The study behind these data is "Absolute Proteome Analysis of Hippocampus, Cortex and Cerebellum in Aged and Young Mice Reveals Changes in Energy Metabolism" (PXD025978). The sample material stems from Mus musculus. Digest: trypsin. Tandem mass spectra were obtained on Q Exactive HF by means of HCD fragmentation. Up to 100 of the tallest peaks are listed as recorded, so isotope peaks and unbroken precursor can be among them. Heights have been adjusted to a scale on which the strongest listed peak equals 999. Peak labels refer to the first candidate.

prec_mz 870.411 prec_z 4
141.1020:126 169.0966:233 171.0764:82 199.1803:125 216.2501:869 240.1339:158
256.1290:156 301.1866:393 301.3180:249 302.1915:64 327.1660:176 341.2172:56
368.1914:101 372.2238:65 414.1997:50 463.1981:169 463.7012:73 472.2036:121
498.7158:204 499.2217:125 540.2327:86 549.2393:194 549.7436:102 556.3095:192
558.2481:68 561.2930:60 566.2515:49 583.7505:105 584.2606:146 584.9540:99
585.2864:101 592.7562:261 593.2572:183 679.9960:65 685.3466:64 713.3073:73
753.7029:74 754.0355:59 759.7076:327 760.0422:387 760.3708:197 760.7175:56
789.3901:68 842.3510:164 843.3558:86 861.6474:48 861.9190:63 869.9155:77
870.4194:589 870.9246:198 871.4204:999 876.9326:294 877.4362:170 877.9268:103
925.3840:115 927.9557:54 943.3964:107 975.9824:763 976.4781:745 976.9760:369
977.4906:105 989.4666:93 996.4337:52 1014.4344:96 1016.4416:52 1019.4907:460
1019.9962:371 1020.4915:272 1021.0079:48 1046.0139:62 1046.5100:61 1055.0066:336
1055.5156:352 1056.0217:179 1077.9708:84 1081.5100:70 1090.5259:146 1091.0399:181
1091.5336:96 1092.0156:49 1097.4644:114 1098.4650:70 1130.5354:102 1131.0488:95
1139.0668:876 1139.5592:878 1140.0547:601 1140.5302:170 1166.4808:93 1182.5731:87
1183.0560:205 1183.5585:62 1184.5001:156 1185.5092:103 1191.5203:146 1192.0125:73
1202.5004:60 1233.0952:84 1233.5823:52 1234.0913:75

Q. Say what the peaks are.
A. 301.1866: y3 +PGK | 372.2238: y4 +A | 556.3095: y6 +PS | 685.3466: y7 +E | 876.9326: y17++ | 584.9540: y17+++ | 975.9824: y19++ +PT | 1019.4907: y20++ +S | 679.9960: y20+++ | 1055.0066: y21++ +A | 1090.5259: y22++ +A | 1139.0668: y23++ +P | 759.7076: y23+++ | 1182.5731: y24++ +S | 1233.0952: y25++ +T | 169.0966: b2 +PA | 240.1339: b3 +A | 368.1914: b4 +Q | 584.2606: b6 +SE | 713.3073: b7 +E | 842.3510: b8 +E | 943.3964: b9 +T | 1014.4344: b10 +A | 1046.0139: y21-H2O++ | 1130.5354: y23-NH3++ | 566.2515: b6-H2O | 925.3840: b9-H2O | 996.4337: b10-H2O | 1097.4644: b11-H2O | 1184.5001: b12-H2O | 141.1020: a2 | 256.1290: int(SPA) | 327.1660: int(TPQ) | 414.1997: int(TPQS) | 302.1915: y3 iso1 | 585.2864: y17+++ iso1 | 760.0422: y23+++ iso1 | 760.3708: y23+++ iso2 | 843.3558: b8 iso1 | 877.4362: y17++ iso1 | 976.4781: y19++ iso1 | 976.9760: y19++ iso2 | 1019.9962: y20++ iso1 | 1020.4915: y20++ iso2 | 1046.5100: y21-H2O++ iso1 | 1055.5156: y21++ iso1 | 1056.0217: y21++ iso2 | 1098.4650: b11-H2O iso1 | 1139.5592: y23++ iso1 | 1140.0547: y23++ iso2 | 1185.5092: b12-H2O iso1

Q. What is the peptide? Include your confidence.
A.
* PAAQSEEETATSPAASPTPQSAERSPSQEPSAPGK | secure, 99%

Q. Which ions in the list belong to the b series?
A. b2, b3, b4, b6, b7, b8, b9 and b10.

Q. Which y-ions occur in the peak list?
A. y3, y4, y6, y7, y17, y19, y20, y21, y22, y23, y24 and y25.

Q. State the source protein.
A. Eukaryotic translation initiation factor 3 subunit B (Eif3b, Q8JZQ9), residues 64 to 98.